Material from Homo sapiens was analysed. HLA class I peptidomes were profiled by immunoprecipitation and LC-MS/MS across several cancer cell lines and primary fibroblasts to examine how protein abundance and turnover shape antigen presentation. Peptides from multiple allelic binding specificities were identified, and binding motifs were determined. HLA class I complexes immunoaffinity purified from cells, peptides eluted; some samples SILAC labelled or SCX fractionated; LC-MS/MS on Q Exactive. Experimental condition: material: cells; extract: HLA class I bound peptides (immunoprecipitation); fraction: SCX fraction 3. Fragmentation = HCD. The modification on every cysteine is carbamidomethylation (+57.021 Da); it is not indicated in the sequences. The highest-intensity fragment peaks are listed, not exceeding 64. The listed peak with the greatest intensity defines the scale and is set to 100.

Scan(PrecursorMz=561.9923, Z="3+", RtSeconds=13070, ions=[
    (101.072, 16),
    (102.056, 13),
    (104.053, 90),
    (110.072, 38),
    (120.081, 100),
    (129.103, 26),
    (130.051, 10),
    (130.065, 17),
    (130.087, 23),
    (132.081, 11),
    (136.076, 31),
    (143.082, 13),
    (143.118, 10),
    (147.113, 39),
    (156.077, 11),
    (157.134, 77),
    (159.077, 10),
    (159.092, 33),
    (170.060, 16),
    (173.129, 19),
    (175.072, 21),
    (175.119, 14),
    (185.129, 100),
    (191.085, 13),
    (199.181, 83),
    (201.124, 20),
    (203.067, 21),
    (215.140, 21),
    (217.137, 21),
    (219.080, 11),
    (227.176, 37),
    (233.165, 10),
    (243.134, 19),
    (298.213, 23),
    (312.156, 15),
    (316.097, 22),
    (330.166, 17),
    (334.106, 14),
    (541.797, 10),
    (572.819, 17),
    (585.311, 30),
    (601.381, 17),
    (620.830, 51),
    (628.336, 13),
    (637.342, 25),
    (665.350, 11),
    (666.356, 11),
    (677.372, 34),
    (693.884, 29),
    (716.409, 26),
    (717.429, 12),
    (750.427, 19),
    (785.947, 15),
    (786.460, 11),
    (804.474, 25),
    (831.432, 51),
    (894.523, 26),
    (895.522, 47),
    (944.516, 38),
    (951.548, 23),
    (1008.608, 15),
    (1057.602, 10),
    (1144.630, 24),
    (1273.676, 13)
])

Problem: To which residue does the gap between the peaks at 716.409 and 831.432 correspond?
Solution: The match is aspartate (D): gap 115.023, residue mass 115.027.

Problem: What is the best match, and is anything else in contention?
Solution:
1. IALLQ[Deamidated]SLLDDANLRK 99%

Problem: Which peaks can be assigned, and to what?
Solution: 147.113 is y1, 601.381 is y5, 716.409 is y6, 831.432 is y7, 944.516 is y8, 1057.602 is y9, 1144.630 is y10, 572.819 is y10^2+, 1273.676 is y11, 637.342 is y11^2+, 693.884 is y12^2+, 750.427 is y13^2+, 785.947 is y14^2+, 185.129 is b2, 298.213 is b3, 129.103 is y1-18, 130.087 is y1-17, 628.336 is y11-18^2+, 951.548 is b9-17, 157.134 is a2, 312.156 is int LQ[Deamidated]S-18, 330.166 is int LQ[Deamidated]S